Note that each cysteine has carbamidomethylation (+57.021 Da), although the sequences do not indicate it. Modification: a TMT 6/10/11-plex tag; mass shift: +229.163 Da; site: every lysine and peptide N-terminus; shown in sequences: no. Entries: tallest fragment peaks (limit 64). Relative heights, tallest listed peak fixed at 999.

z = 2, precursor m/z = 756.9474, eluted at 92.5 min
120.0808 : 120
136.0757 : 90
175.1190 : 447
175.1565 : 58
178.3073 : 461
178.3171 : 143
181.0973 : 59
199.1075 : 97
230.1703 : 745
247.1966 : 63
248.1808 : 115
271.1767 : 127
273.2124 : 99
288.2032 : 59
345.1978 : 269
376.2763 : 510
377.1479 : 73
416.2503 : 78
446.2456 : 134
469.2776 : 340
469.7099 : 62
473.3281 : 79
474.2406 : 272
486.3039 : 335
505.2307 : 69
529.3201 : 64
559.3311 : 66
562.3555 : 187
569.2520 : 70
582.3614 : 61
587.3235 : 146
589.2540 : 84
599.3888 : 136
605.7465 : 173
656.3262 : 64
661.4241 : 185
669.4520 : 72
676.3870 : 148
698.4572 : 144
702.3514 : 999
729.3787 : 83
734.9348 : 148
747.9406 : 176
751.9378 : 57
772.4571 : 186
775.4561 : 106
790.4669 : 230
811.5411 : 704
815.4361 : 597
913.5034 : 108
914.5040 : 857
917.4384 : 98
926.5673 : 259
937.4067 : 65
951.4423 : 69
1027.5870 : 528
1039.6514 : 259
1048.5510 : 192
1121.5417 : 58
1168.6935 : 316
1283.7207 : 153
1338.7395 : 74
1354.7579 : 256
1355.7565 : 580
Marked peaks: {"175.1190": "y1 +R", "288.2032": "y2 +I", "486.3039": "y4 +PT", "599.3888": "y5 +I", "698.4572": "y6 +V", "811.5411": "y7 +I", "926.5673": "y8 +D", "1039.6514": "y9 +L", "1168.6935": "y10 +E", "345.1978": "b1 +D", "474.2406": "b2 +E", "587.3235": "b3 +L", "702.3514": "b4 +D", "815.4361": "b5 +I", "914.5040": "b6 +V", "1027.5870": "b7 +I", "271.1767": "y2-17", "469.2776": "y4-17", "582.3614": "y5-17", "446.2456": "a2", "559.3311": "a3", "747.9406": "prec-18^2", "181.0973": "int(PT-18)", "199.1075": "int(PT)", "230.1703": "cleaved tag"}
Possible sequences: {"DELDIVIPTIR": "99%"}
Molecular formula: C65[13C]4H118N15[15N]O21
Backbone bonds with an ion: 9 of 10
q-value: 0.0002
Order taken from the database: P8-T9

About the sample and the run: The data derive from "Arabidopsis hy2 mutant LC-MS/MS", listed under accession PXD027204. Sample organism: Arabidopsis thaliana. Conditions of this sample: strain: Col-4; material: seedlings; genotype: wild type; medium: half-strength Murashige and Skoog, 1% sucrose, agar; fraction: 5. Enzymatic digestion was performed using trypsin. The instrument was Orbitrap Fusion Lumos, and the fragmentation method was HCD.